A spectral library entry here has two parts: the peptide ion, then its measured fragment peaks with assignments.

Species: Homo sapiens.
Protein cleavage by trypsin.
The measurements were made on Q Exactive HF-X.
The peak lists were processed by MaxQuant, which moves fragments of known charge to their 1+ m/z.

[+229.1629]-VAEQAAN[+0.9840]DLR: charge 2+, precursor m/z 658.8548
101.071 (11) imm(Q); 102.055 (10) imm(E); 110.071 (49); 112.087 (9) imm(R-17); 116.070 (7)
120.081 (9); 136.076 (6); 158.092 (13) y1-17; 159.092 (21); 173.149 (5)
175.119 (69) y1; 176.160 (5); 186.153 (4); 187.071 (5); 187.087 (5)
187.108 (4); 188.159 (5); 201.087 (5); 201.123 (4); 210.025 (13)
212.103 (6); 213.087 (5); 226.118 (7); 230.170 (75) cleaved tag; 240.098 (8)
241.082 (7); 248.180 (18); 258.109 (6) internal AAN[+0.9840]; 271.174 (12) y2-17; 273.212 (5)
288.203 (100) y2; 301.207 (8); 301.243 (11) a1; 329.238 (14) b1; 355.124 (11)
356.109 (6); 375.198 (15); 376.275 (16); 383.203 (6); 400.230 (12)
400.275 (9) b2; 403.229 (11) y3; 403.746 (6); 473.328 (42); 529.318 (12) b3
595.392 (5); 598.367 (6); 626.873 (18); 661.364 (6); 679.361 (6)
685.397 (13); 728.414 (7) b5; 732.399 (20); 778.488 (7); 806.484 (7)
845.487 (11); 914.479 (8) b7; 942.459 (5); 988.469 (10) y9; 1029.504 (25) b8
1096.611 (5); 1158.569 (6); 1160.583 (11); 1162.574 (7)
Confidence: 98%

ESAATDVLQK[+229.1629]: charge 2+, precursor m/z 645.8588
101.071 (11) imm(Q); 102.055 (8) a1; 110.071 (16); 115.087 (6) internal AA-28; 136.076 (11)
143.081 (8) internal AA; 155.081 (11); 159.076 (9) internal SA; 167.081 (14); 173.150 (6)
175.119 (23); 178.053 (7); 181.061 (6); 185.092 (9); 189.087 (7) a2
199.071 (25) b2-18; 210.025 (8); 213.892 (18); 217.082 (18) b2; 224.103 (19)
226.119 (11) internal AAT-18; 230.170 (80) cleaved tag; 242.113 (6); 244.129 (7) internal AAT; 266.150 (7)
270.108 (53) b3-18; 272.124 (10); 282.110 (9); 288.119 (30) b3; 313.150 (16)
316.150 (7) internal TDV; 325.116 (11); 341.145 (22) b4-18; 359.156 (9) b4; 376.276 (99) y1
390.200 (7); 418.251 (7); 424.182 (11); 442.191 (6) b5-18; 447.313 (8)
473.329 (26); 480.256 (7); 487.308 (18) y2-17; 497.283 (11); 504.244 (9)
504.335 (82) y2; 539.210 (9); 545.307 (9); 547.286 (7); 575.281 (13)
576.356 (8); 617.419 (100) y3; 643.398 (8); 681.323 (19); 716.487 (34) y4
794.406 (10); 831.514 (32) y5; 848.450 (10); 849.455 (16); 932.562 (27) y6
1003.597 (7) y7; 1134.561 (24); 1134.651 (9); 1290.685 (46)
Confidence: 99%

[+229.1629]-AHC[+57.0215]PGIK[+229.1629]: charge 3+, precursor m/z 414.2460
101.071 (5); 102.055 (3); 110.071 (68) imm(H); 112.087 (4); 116.016 (9)
120.081 (15); 133.043 (75) imm(C(cam)); 136.076 (3); 143.118 (5); 155.082 (20) internal PG
155.093 (5); 158.092 (5); 173.150 (3); 175.119 (23); 175.156 (5)
188.160 (5); 205.639 (46); 213.733 (4); 214.295 (3); 219.637 (19) b2^2
220.150 (3); 228.150 (26); 230.170 (78) cleaved tag; 247.197 (4); 248.181 (10)
273.213 (20) a1; 301.208 (75) b1; 301.243 (4); 315.112 (6) internal C[+57.0215]PG; 329.241 (11)
376.276 (99) y1; 386.260 (3); 395.204 (3); 410.272 (38) a2; 438.266 (100) b2
442.323 (7); 447.313 (3); 456.796 (3); 487.308 (10); 489.360 (30) y2
501.262 (4); 507.288 (25); 515.351 (3); 546.382 (73) y3; 570.302 (51) a3
570.381 (4); 571.385 (7); 572.336 (3); 598.297 (37) b3; 600.332 (3)
643.434 (65) y4; 650.290 (6); 737.390 (5); 752.371 (9) b5; 909.578 (4)
924.557 (5); 931.562 (4); 944.675 (7); 1002.598 (3); 1067.668 (4)
1082.687 (40); 1087.642 (11); 1223.789 (4); 1240.813 (42)
Confidence: 99%